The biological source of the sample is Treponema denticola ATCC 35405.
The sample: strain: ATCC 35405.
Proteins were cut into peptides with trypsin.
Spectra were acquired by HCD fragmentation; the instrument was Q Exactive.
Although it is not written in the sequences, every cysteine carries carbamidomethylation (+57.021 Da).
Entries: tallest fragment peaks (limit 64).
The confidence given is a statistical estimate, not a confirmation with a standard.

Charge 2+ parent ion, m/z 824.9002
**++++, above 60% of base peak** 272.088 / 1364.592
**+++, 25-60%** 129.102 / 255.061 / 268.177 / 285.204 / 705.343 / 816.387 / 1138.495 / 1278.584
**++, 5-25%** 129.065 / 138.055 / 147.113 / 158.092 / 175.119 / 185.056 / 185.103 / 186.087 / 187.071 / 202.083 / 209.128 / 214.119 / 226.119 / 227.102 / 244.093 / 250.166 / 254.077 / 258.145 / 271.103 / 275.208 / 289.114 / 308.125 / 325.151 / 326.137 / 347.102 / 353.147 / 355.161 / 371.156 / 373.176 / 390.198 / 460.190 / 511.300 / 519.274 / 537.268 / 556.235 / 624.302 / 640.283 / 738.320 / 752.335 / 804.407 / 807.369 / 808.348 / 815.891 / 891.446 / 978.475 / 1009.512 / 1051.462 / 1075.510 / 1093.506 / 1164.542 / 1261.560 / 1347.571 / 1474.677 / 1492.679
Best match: KRPESPEANYNMGR (confidence 90%)
Mods: none; Formula: C68H109N23O23S; Monoisotopic mass: 1647.7787 Da; Explained intensity: 31%; Bonds covered: 5 of 13; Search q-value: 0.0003
Peak labels: 158.09 -> y1-NH3; 175.12 -> y1; 268.18 -> b2-NH3; 285.20 -> b2; 511.30 -> b4; 640.28 -> y5; 752.34 -> y13-NH3++; 808.35 -> y7-NH3; 815.89 -> precursor-H2O++; 816.39 -> precursor-NH3++; 1009.51 -> b9; 1051.46 -> y9; 1138.50 -> y10; 1347.57 -> y12-NH3; 1364.59 -> y12; 1474.68 -> b13